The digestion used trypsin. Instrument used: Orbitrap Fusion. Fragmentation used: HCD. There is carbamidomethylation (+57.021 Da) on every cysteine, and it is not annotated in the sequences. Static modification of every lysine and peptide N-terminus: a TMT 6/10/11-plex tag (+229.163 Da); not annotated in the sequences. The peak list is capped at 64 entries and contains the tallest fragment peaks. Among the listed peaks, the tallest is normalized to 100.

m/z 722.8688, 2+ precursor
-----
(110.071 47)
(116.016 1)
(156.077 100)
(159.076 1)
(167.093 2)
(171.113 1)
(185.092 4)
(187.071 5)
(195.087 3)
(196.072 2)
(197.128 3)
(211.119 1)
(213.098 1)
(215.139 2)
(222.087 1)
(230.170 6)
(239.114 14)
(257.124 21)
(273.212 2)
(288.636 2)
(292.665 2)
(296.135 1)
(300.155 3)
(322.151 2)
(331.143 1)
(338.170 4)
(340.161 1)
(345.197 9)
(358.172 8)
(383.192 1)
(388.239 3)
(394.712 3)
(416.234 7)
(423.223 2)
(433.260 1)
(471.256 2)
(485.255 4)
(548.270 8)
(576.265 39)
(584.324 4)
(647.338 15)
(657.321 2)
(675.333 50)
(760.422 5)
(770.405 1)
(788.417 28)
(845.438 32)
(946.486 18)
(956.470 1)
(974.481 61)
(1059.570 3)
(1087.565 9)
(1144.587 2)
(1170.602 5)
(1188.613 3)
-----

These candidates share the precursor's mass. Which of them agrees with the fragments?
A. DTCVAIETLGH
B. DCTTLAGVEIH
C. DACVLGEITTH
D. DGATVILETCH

Pick C, DACVLGEITTH.

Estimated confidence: 99%
Peak annotations:
Imm-H	110.07
y1	156.08
internal GE-CO	159.08
internal LG	171.11
internal GE	187.07
internal IT-H2O	197.13
internal IT	215.14
intact tag	230.17
y2-H2O	239.11
y2	257.12
internal LGE	300.16
internal ACV	331.14
y3-H2O	340.16
b1	345.20
y3	358.17
a2	388.24
b2	416.23
y4	471.26
a3	548.27
b3	576.27
a4	647.34
y6	657.32
b4	675.33
a5	760.42
y7	770.41
b5	788.42
b6	845.44
a7	946.49
b7-H2O	956.47
b7	974.48
a8	1059.57
b8	1087.57
b9-H2O	1170.60
b9	1188.61